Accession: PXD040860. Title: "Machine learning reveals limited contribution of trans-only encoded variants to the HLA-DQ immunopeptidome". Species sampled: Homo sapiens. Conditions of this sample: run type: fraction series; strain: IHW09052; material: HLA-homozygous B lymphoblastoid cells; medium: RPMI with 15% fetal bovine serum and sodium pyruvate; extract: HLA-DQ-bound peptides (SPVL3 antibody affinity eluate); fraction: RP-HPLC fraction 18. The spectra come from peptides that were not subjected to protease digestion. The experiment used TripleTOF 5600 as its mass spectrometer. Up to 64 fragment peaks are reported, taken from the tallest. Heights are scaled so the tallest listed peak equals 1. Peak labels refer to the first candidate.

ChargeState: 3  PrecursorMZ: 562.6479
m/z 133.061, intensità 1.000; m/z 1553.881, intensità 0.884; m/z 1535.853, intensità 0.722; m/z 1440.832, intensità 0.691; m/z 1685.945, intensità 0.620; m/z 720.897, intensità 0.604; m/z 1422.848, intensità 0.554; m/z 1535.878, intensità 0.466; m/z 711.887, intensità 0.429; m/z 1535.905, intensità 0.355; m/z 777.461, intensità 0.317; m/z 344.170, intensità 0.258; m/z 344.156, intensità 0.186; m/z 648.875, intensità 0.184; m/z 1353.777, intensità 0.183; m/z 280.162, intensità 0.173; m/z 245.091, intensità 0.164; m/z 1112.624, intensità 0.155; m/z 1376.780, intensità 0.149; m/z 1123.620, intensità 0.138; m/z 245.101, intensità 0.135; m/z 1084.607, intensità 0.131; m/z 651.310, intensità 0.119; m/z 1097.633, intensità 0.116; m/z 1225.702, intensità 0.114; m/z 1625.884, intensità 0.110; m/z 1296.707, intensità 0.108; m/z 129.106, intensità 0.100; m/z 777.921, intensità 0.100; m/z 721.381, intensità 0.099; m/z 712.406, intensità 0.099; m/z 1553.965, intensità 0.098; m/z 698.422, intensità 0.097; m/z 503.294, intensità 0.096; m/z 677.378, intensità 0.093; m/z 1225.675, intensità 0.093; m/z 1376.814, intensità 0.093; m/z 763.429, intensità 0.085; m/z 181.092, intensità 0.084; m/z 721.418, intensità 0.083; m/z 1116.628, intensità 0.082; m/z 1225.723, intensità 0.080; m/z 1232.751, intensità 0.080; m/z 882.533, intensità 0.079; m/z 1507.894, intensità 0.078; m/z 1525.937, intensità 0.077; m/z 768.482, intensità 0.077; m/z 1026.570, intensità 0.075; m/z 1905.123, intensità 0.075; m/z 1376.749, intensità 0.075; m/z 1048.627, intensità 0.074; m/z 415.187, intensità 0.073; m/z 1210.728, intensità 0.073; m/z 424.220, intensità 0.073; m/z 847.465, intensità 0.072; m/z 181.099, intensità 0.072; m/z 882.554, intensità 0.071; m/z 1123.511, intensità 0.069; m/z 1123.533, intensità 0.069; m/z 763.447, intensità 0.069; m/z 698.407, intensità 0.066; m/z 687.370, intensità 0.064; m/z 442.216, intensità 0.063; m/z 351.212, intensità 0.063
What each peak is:
133.061,y1 +N
721.418,y15++
245.091,b2 +M[Oxidation]P
344.170,b3 +V
415.187,b4 +A
1112.624,b11
1225.702,b12 +I
1296.707,b13 +A
648.875,b13++
1353.777,b14 +G
677.378,b14++
1440.832,b15 +S
720.897,b15++
1553.881,b16 +I
777.461,b16++
181.099,b2-CH4SO
280.162,b3-CH4SO
1048.627,b11-CH4SO
1232.751,b13-CH4SO
1376.780,b15-CH4SO
711.887,b15-H2O++
712.406,b15-NH3++
1535.853,b16-H2O
1685.945,precursor
Proposed peptide: M[Oxidation]PVAKKPGSTVIAGSIN
Estimated confidence: secure, 98%
Modifications: oxidation on M1 | Chemical formula: C73H128N20O23S | Calculated monoisotopic mass: 1684.9182 Da | Precursor mass error: +2.2 ppm | Intensity explained: 61% | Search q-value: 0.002 | Source protein: Copper-transporting ATPase 1 (ATP7A, Q04656) | Location: 879-895 | Organism: Homo sapiens | Precursor neutral mass: 1684.922 Da